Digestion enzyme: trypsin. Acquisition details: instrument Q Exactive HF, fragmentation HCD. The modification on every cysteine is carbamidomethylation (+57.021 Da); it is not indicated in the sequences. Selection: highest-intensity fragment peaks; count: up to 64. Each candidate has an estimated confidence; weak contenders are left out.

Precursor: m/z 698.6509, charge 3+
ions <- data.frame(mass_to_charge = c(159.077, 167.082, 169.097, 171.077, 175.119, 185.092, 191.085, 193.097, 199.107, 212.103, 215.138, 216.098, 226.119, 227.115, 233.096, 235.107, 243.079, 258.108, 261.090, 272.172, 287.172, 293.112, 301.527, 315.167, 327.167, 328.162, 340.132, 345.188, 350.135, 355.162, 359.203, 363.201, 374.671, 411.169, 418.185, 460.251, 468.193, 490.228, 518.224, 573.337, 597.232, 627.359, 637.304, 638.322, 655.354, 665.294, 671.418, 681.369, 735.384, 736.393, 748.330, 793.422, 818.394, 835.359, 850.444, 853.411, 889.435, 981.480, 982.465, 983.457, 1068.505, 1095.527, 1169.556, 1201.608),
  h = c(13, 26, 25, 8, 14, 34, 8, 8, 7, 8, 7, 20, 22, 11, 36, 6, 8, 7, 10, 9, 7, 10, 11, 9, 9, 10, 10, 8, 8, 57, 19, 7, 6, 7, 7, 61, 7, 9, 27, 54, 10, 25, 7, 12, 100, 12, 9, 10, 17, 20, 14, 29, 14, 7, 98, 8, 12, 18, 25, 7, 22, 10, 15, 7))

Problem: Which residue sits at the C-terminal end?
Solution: Proline, i.e. P.

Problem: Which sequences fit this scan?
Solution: EMPAGEYFTSMGGYLTSRP 99%

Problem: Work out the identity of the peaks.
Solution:
- 226.12: internal-PAG
- 233.10: a2
- 243.08: b2-H2O
- 258.11: internal-AGE
- 261.09: b2
- 272.17: y2
- 287.17: y5++
- 340.13: b3-H2O
- 345.19: internal-TSR
- 350.14: internal-GEY
- 355.16: internal-PAGE
- 359.20: y3
- 411.17: b4-H2O
- 460.25: y4
- 468.19: b5-H2O
- 518.22: internal-PAGEY
- 573.34: y5
- 597.23: b6-H2O
- 665.29: internal-PAGEYF
- 736.39: y6
- 793.42: y7
- 850.44: y8
- 981.48: y9
- 1068.51: y10
- 1169.56: y11

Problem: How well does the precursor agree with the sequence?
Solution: The theoretical m/z is 698.6484, which gives an error of +3.6 ppm.